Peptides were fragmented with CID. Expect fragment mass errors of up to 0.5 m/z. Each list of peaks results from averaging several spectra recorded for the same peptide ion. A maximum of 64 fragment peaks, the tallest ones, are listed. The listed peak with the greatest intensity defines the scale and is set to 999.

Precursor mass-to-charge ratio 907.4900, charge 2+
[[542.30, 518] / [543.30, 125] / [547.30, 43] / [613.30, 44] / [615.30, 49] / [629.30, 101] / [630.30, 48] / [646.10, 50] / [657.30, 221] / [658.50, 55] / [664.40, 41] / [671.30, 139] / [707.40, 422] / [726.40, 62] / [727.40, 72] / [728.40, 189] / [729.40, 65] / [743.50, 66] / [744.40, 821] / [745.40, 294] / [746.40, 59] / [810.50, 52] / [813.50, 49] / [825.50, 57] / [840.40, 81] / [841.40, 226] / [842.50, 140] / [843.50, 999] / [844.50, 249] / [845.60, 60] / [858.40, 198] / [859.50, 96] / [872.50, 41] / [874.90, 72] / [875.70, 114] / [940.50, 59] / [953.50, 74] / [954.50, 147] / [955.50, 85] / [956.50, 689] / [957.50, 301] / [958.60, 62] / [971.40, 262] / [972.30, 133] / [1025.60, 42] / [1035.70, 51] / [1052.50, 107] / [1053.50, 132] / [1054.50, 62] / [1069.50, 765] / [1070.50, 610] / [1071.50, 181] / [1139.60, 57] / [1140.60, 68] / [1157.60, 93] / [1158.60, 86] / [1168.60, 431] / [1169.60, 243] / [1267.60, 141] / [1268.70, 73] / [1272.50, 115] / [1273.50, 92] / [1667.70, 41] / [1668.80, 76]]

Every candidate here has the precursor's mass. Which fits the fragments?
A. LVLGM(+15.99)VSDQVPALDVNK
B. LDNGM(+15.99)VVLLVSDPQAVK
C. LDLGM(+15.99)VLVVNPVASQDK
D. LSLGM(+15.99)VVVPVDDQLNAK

B
Matching the b and y ions to the spectrum gives 3 for A, 15 for B, 8 for C and 1 for D.

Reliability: very strong, 99%
Peaks accounted for:
542.30,y5
657.30,y6
744.40,y7
843.50,y8
956.50,y9
1069.50,y10
1168.60,y11
1267.60,y12
547.30,b5
646.10,b6
858.40,b8
971.40,b9
1157.60,b11
1272.50,b12
1667.70,b16
726.40,y7-H2O
825.50,y8-H2O
629.30,b6-NH3
728.40,b7-NH3
840.40,b8-H2O
841.40,b8-NH3
953.50,b9-H2O
954.50,b9-NH3
1053.50,b10-NH3
1139.60,b11-H2O
1140.60,b11-NH3
1052.50,b10-H2O or y10-NH3
543.30,y5 isotope
630.30,b6-NH3 isotope
729.40,b7-NH3 isotope
842.50,b8-NH3 isotope
844.50,y8 isotope
859.50,b8 isotope
955.50,b9-NH3 isotope
957.50,y9 isotope
972.30,b9 isotope
1054.50,b10-NH3 isotope
1158.60,b11 isotope
1169.60,y11 isotope
1268.70,y12 isotope
1273.50,b12 isotope